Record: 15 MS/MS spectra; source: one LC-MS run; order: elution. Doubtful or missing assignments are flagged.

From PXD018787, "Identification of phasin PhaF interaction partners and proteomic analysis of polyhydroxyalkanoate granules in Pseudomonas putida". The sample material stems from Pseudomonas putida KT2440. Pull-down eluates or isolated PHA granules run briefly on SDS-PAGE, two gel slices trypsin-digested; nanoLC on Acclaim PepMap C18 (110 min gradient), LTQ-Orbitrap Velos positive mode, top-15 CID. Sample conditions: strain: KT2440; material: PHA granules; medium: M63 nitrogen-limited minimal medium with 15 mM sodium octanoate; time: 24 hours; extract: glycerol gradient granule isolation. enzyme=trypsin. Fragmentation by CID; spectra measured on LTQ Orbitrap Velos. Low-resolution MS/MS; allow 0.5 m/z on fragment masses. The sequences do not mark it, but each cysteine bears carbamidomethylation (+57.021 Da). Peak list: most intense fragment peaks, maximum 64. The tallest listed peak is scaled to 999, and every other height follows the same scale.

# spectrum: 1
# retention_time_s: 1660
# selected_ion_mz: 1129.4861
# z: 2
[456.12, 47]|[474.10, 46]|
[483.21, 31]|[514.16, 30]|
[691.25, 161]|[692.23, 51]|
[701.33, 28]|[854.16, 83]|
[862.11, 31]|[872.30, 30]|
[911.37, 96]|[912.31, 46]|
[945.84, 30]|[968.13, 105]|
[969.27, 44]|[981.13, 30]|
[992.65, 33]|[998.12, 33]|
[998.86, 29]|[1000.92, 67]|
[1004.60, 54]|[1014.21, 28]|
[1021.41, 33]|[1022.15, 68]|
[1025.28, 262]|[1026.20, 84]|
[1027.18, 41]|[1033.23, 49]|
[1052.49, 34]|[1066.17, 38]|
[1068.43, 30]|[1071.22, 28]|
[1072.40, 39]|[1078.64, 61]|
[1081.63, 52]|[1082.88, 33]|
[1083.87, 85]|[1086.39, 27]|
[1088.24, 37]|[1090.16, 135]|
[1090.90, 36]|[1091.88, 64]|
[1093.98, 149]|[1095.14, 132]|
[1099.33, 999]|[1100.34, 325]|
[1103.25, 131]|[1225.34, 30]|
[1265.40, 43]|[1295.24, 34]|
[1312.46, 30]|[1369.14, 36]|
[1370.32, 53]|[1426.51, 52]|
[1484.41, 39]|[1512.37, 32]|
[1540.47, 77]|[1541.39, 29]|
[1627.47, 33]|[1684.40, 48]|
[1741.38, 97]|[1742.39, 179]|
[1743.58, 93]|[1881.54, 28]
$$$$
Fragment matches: none made
Possible identities: no peptide assigned

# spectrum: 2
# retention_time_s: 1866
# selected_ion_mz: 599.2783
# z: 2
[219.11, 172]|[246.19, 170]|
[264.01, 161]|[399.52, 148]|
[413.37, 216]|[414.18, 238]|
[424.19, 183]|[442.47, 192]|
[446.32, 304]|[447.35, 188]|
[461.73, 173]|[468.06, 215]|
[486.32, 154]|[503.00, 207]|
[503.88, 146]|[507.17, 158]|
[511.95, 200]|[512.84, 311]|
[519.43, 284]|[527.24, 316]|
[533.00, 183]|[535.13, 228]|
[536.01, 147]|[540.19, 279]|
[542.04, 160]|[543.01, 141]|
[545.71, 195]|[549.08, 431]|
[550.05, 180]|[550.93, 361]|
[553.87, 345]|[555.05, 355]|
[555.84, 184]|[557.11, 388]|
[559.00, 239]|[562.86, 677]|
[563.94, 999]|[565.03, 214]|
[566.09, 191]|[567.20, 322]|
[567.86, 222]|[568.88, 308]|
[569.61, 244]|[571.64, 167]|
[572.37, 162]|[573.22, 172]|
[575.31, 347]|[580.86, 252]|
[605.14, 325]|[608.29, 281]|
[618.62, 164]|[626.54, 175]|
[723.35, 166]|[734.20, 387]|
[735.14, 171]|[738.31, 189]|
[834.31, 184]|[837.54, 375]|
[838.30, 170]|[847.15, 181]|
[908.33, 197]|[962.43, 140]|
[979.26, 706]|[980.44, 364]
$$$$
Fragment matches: y2 at 246.19, y5 at 507.17, y6 at 608.29, y7 at 723.35, y8 at 837.54, y9 at 908.33, y10 at 979.26, y11++ at 563.94, b2 at 219.11, y10-NH3 at 962.43, b6-NH3 at 573.22, y10 M+1 at 980.44
Possible identities:
1. AM[+15.9949]AANDTGGFVK (95%)
Calculated mass: 1196.5496 Da
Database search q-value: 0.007

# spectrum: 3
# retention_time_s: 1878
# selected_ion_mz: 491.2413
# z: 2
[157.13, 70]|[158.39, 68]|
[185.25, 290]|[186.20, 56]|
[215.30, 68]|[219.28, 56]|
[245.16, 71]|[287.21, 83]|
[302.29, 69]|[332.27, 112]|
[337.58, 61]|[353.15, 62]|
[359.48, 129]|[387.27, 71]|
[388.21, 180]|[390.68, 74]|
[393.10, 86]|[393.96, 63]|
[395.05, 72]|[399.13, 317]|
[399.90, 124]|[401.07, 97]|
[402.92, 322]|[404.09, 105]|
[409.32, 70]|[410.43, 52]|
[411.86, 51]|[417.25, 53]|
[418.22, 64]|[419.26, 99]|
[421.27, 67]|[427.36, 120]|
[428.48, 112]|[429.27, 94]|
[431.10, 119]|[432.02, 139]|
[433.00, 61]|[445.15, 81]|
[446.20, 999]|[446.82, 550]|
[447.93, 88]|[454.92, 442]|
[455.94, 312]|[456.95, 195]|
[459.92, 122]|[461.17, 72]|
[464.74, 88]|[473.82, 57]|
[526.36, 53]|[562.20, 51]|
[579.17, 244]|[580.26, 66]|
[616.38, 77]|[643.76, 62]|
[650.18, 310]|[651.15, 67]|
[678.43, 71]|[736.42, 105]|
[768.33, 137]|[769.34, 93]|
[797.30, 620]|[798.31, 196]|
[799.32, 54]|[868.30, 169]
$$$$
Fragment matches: y4 at 419.26, y5 at 579.17, y6 at 650.18, y7 at 797.30, y7++ at 399.13, y8 at 868.30, b3 at 332.27, y5-NH3 at 562.20, a2 at 157.13, y5 M+1 at 580.26, y6 M+1 at 651.15, y7 M+1 at 798.31
Possible identities:
1. IAFACGSQK (85%)
Calculated mass: 980.4750 Da
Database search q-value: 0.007

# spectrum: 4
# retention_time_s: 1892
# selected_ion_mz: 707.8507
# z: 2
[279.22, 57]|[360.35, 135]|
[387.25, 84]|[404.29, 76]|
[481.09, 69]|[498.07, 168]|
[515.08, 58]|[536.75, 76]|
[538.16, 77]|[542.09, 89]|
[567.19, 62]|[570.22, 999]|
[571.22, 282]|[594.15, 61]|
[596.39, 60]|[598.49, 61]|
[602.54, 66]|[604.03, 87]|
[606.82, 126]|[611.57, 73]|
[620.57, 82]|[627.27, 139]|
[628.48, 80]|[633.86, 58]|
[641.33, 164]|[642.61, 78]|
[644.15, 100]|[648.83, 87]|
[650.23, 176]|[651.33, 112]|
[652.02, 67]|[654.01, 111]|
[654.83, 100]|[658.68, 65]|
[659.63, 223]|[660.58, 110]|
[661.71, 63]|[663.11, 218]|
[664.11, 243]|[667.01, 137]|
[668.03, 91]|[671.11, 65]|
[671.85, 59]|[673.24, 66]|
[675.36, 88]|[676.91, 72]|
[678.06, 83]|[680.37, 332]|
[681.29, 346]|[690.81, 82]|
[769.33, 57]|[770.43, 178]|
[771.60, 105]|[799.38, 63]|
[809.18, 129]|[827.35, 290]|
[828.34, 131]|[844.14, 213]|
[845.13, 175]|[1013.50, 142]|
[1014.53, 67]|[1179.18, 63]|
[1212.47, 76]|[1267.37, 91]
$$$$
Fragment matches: y9 at 827.35, y13++ at 606.82, b9++ at 387.25, b6-H2O at 570.22, b7-H2O at 641.33, y9 M+1 at 828.34
Possible identities:
1. AMTGKVAGGAGMHAR (65%)

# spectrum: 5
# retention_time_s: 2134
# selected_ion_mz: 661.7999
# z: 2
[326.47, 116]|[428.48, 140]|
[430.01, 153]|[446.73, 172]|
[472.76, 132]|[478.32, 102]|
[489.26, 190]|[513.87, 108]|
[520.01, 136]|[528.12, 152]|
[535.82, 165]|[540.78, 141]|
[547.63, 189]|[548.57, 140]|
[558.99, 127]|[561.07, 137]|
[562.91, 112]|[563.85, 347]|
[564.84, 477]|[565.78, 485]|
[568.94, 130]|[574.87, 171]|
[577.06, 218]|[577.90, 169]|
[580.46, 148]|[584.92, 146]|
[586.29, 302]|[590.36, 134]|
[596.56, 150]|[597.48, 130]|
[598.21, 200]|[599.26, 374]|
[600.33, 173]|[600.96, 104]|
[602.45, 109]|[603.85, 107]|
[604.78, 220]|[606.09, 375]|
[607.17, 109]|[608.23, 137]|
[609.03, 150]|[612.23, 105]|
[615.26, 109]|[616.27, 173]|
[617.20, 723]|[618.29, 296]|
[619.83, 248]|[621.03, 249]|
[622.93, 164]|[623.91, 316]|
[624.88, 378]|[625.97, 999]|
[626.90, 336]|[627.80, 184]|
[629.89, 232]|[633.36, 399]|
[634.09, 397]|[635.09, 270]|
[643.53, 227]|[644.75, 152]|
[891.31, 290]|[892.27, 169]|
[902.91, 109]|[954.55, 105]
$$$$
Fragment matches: none made
Possible identities: unidentified

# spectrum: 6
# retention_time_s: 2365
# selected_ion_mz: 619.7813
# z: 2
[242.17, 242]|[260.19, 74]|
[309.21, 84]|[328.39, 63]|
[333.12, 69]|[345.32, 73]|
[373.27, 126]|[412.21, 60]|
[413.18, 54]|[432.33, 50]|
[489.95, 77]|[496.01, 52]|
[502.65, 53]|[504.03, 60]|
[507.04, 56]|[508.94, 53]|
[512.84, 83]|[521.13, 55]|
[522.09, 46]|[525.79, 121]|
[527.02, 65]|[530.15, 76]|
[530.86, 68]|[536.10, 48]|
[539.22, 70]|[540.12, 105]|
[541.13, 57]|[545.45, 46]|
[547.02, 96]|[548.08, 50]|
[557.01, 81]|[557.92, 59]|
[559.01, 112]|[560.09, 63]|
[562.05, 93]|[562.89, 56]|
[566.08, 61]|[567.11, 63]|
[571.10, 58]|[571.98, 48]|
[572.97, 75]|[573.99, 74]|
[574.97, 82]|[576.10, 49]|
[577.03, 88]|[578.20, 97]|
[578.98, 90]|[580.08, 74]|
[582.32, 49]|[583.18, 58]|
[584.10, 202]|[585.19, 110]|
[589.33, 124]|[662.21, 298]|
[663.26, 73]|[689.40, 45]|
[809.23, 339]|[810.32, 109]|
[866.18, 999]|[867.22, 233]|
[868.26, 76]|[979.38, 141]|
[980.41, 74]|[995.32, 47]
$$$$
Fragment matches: y4 at 547.02, y5 at 662.21, y6 at 809.23, y7 at 866.18, y8 at 979.38, y9++ at 525.79, b3 at 260.19, b4 at 373.27, b6 at 577.03, y4-NH3 at 530.15, b3-H2O at 242.17, b5-H2O at 412.21, y5 M+1 at 663.26, y6 M+1 at 810.32, y7 M+1 at 867.22, y8 M+1 at 980.41
Possible identities:
1. STALGFDDQER (99%)
Calculated mass: 1237.5575 Da
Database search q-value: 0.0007

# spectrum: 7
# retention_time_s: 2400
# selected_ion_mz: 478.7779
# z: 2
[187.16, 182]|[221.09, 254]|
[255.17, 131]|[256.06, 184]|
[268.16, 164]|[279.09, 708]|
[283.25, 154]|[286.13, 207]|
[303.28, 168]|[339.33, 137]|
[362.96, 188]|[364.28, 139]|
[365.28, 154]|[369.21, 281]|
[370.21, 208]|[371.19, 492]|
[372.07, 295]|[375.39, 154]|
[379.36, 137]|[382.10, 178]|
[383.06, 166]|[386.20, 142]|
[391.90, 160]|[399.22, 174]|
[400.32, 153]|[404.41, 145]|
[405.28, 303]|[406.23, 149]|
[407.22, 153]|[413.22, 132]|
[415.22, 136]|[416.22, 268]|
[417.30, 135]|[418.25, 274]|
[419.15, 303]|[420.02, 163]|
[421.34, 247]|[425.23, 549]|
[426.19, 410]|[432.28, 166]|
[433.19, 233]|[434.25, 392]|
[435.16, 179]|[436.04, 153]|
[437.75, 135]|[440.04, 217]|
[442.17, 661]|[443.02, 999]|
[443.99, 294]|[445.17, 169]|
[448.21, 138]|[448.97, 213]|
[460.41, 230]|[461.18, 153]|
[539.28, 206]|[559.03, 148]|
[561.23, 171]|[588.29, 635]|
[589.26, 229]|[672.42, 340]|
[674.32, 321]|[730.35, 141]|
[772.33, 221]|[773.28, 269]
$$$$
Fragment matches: y2 at 303.28, y3 at 418.25, y5 at 588.29, y7 at 772.33, b3 at 256.06, b4 at 369.21, b6 at 539.28, y5 M+1 at 589.26
Possible identities:
1. LAALGIDQR (90%)
Calculated mass: 955.5451 Da
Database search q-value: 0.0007

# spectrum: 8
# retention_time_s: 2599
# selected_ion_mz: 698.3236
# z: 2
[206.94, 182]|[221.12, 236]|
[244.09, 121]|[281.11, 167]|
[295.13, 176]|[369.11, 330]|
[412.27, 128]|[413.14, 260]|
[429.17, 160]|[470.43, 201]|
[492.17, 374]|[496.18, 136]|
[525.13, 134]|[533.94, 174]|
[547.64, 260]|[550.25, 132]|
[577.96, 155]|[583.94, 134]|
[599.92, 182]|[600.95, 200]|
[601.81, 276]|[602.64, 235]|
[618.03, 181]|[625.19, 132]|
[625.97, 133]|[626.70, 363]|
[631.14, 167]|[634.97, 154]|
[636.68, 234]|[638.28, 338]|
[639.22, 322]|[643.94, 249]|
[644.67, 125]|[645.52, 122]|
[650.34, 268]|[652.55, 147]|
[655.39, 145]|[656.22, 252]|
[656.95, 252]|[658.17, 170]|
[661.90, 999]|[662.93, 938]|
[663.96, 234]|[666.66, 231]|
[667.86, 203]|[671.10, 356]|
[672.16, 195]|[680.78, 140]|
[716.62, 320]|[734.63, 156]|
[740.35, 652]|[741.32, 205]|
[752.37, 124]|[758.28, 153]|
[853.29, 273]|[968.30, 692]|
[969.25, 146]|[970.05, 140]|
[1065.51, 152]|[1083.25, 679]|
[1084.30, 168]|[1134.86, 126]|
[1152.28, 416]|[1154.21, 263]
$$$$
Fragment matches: y2 at 244.09, y4 at 492.17, y5 at 639.22, y6 at 740.35, y7 at 853.29, y8 at 968.30, y9 at 1083.25, b7 at 656.22, b11 at 1152.28, b4-H2O at 295.13, b6-H2O at 525.13, b7-H2O at 638.28, y6 M+1 at 741.32, y8 M+1 at 969.25, y9 M+1 at 1084.30
Possible identities:
1. AGLADDLTM[+15.9949]TM[+15.9949]PK (99%)
Calculated mass: 1394.6422 Da
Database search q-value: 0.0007

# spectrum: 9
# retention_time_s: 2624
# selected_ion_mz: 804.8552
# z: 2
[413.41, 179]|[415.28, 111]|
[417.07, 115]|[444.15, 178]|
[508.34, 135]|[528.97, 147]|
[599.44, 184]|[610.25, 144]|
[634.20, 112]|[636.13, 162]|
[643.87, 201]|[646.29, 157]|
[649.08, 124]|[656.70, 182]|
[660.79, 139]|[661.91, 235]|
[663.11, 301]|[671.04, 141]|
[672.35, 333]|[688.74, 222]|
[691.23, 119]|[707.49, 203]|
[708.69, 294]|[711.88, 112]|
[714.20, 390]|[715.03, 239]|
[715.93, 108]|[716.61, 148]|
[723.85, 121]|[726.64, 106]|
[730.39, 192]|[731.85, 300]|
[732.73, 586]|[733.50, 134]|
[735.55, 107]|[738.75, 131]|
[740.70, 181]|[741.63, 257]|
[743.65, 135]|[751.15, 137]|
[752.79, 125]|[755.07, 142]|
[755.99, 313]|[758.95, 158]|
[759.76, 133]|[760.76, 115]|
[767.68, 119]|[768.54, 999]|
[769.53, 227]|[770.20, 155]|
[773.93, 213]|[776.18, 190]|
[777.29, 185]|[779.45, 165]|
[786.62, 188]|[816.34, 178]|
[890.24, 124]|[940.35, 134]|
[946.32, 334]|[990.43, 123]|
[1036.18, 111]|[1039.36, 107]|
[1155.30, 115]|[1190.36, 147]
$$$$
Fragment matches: none made
Possible identities: none found

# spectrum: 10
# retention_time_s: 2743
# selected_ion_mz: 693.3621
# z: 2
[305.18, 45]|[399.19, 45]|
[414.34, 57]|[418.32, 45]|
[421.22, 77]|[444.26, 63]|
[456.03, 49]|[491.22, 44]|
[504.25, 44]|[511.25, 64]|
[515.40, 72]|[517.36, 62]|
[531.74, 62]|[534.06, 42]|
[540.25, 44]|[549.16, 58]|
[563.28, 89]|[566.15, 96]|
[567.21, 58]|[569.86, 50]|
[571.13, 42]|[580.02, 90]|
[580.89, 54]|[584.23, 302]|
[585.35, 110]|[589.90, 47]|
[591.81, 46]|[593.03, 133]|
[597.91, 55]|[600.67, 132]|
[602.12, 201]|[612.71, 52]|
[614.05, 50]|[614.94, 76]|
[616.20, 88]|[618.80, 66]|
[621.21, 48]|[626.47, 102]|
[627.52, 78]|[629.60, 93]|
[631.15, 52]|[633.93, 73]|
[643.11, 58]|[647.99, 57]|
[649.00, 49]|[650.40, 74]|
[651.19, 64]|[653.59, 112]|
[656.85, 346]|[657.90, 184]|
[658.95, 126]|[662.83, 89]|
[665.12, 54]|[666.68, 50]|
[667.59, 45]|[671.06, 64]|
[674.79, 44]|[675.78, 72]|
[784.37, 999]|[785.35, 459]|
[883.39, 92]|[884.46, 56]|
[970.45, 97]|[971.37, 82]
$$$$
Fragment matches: y3 at 305.18, y5 at 517.36, y6 at 616.20, y8 at 784.37, y9 at 883.39, y10 at 970.45, b6 at 602.12, b6-H2O at 584.23, b6-H2O M+1 at 585.35, y8 M+1 at 785.35, y9 M+1 at 884.46
Possible identities:
1. DDGQSVPAVVIGTK (99%)
Calculated mass: 1384.7198 Da
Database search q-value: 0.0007

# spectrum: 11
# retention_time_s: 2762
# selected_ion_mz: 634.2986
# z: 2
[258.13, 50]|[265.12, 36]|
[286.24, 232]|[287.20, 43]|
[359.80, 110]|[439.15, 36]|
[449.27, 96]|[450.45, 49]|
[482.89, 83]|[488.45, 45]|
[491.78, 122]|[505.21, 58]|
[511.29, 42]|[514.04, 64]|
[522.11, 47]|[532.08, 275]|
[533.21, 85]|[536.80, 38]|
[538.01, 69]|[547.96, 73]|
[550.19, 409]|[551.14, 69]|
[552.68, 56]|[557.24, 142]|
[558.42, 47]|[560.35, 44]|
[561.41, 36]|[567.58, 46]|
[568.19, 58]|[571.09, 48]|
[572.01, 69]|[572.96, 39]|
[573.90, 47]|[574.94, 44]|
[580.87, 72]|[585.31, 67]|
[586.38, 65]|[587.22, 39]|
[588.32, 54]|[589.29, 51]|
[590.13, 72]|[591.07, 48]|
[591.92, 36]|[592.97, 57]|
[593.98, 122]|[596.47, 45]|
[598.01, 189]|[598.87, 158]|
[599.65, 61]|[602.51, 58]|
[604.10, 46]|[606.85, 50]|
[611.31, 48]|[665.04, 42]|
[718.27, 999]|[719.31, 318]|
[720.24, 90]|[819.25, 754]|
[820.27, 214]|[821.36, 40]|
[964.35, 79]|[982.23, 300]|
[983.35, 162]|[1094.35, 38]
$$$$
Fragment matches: y6 at 718.27, y6++ at 359.80, y7 at 819.25, y8 at 982.23, y8++ at 491.78, b3 at 286.24, b4 at 449.27, b5 at 550.19, y8-H2O at 964.35, y8-H2O++ at 482.89, b5-H2O at 532.08, a3 at 258.13, b5-H2O M+1 at 533.21, b5 M+1 at 551.14, y6 M+1 at 719.31, y7 M+1 at 820.27, y8 M+1 at 983.35
Possible identities:
1. DGLYTPGM[+15.9949]ELR (80%)
2. DGLYTP[+15.9949]GMELR (10%)
Same sequence; the site is what is uncertain.

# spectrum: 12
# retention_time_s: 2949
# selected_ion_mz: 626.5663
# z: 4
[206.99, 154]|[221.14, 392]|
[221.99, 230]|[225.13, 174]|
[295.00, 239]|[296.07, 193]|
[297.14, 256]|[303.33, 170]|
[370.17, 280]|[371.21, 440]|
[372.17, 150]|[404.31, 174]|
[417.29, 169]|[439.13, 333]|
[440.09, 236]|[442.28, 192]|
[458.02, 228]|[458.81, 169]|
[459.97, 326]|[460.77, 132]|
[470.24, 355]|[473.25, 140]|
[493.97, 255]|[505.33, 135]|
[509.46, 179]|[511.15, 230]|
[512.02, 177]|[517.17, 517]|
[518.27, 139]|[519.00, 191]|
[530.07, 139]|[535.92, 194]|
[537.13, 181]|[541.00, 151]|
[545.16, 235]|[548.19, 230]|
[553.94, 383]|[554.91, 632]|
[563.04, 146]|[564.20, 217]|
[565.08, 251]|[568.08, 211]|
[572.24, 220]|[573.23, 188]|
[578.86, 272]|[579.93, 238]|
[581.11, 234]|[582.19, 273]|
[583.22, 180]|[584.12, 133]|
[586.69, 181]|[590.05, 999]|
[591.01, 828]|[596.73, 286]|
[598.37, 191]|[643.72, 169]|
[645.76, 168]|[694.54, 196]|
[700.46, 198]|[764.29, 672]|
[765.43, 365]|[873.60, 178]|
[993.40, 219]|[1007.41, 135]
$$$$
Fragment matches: none made
Possible identities: no peptide assigned

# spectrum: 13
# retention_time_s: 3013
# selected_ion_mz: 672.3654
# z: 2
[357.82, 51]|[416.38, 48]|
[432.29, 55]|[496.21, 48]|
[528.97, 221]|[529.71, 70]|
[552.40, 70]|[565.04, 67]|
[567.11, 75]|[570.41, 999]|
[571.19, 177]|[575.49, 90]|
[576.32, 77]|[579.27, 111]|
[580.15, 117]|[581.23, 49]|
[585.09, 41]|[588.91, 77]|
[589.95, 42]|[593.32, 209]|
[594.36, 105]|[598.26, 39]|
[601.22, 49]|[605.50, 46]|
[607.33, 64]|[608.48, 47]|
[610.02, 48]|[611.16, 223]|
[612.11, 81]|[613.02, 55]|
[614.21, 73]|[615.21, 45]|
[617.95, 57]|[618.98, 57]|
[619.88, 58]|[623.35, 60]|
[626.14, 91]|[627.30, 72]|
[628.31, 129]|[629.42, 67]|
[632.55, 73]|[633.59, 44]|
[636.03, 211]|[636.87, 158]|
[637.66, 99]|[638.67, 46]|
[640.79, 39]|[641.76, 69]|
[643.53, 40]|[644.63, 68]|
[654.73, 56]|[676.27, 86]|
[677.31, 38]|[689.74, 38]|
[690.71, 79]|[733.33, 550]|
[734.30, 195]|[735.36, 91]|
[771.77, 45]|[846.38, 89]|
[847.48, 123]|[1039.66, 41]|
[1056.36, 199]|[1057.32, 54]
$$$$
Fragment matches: y4 at 432.29, y5 at 579.27, y6 at 676.27, y7 at 733.33, y8 at 846.38, y10++ at 528.97, y11-H2O++ at 570.41, b6-H2O at 593.32, b6-H2O M+1 at 594.36, y6 M+1 at 677.31, y7 M+1 at 734.30
Possible identities:
1. VSTPLIGPFNGNK (99%)
Calculated mass: 1342.7245 Da
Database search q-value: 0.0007

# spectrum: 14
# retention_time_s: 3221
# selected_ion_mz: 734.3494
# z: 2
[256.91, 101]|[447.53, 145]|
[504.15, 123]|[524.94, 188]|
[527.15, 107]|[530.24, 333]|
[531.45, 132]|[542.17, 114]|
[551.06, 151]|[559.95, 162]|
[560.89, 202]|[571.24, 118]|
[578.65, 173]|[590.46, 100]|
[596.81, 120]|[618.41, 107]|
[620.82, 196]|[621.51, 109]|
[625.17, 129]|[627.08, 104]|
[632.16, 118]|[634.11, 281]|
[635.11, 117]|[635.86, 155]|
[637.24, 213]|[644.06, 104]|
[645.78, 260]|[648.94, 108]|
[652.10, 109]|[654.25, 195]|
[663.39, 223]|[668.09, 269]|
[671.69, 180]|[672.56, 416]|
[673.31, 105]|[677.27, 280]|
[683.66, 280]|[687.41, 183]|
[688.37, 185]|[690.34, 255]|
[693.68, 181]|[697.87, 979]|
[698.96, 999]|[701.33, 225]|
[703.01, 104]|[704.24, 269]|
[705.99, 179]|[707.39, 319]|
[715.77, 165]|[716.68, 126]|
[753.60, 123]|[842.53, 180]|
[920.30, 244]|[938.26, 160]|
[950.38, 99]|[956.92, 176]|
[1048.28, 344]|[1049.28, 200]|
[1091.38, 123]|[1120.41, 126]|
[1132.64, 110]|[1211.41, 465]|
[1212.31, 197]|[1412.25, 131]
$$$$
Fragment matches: none made
Possible identities: none found

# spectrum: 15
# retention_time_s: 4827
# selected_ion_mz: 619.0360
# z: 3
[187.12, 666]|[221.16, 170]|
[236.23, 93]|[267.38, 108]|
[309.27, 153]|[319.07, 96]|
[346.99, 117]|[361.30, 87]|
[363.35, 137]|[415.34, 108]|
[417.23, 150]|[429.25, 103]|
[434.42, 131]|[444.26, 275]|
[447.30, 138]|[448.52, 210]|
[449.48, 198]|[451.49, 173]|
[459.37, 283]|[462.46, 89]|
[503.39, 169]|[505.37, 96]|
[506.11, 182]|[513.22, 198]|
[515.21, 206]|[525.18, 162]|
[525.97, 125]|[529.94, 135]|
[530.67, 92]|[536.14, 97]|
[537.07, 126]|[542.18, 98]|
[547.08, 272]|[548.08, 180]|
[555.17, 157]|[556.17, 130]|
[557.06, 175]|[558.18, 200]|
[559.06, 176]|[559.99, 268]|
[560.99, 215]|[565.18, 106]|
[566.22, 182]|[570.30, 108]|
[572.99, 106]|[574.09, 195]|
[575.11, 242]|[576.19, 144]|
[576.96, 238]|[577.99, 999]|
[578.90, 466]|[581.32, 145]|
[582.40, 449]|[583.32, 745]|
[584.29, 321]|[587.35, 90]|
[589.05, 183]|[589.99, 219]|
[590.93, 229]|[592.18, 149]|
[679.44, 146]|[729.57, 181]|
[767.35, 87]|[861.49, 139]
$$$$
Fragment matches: none made
Possible identities: not identified